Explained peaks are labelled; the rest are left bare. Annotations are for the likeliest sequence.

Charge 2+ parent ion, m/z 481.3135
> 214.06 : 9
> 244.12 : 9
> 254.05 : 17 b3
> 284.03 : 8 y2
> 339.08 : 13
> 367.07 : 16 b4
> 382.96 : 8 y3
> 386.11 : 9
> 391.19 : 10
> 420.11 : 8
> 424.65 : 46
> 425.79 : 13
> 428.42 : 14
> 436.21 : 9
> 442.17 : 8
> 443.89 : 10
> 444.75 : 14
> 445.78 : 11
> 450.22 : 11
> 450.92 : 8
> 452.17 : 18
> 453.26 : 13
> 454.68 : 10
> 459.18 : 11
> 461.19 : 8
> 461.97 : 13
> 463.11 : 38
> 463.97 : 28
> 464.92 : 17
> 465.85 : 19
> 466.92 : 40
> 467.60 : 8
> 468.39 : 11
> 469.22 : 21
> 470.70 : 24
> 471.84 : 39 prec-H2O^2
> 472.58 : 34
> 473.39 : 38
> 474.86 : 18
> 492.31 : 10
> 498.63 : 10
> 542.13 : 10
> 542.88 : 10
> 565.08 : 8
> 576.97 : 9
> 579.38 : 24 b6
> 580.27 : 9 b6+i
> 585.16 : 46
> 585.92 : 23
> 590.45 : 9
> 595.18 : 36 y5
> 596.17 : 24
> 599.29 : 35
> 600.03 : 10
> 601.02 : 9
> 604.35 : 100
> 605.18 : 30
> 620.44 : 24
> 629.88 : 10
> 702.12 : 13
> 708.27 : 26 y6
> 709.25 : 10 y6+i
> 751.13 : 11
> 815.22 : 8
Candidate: GPVILVVHK (confidence 0.90)
Elemental formula: C46H80N12O10; Precursor mass error: +0.4 ppm; Matched intensity: 16%; Bond coverage: 4 of 8; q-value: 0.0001; Residues whose order the peaks leave open: G1-V3, L5-V6, H8-K9

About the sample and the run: enzyme=trypsin. Fragmented using CID. Fragments were measured at unit resolution, so match them within 0.5 m/z.